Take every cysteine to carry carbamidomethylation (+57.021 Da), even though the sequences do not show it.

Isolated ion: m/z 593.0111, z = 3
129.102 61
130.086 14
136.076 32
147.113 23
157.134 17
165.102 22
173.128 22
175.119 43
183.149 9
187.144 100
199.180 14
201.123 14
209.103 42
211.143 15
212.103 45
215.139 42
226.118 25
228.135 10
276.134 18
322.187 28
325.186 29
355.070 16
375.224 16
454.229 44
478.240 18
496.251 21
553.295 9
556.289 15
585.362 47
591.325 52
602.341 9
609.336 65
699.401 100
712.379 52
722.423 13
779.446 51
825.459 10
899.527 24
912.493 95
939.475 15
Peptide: AHLSSILGVSLPNLEVK
Match confidence: very high
Modifications: none
Molecular formula: C80H137N21O24
Theoretical neutral mass: 1776.0145 Da
Precursor error: -1.7 ppm
Cleavages seen: 10 of 16
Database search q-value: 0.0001
Peak identities:
y6	699.40
b6	609.34
y1-H2O	129.10
b6-H2O	591.33
b8	779.45
internal PNLE	454.23
b2	209.10
internal LPN	325.19
b3	322.19
y8	899.53
y1	147.11
b5	496.25
b5-H2O	478.24
y3	375.22
y1-NH3	130.09
b7	722.42
internal PNLEV	553.30

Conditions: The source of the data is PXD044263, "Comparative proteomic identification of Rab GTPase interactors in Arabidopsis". Material from Arabidopsis thaliana was analysed. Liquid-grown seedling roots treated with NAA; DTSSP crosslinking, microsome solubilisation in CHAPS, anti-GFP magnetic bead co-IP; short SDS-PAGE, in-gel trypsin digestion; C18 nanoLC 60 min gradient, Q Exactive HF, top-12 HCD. Conditions of this sample: strain: Col-0; material: roots; treatment: naphthyl acetic acid; dose: 5 µM; time: 3 days after treatment (17 days growth); medium: 0.3x Murashige and Skoog, 1% sucrose, liquid; extract: anti-GFP co-immunoprecipitation of crosslinked microsomes. Digestion enzyme: trypsin.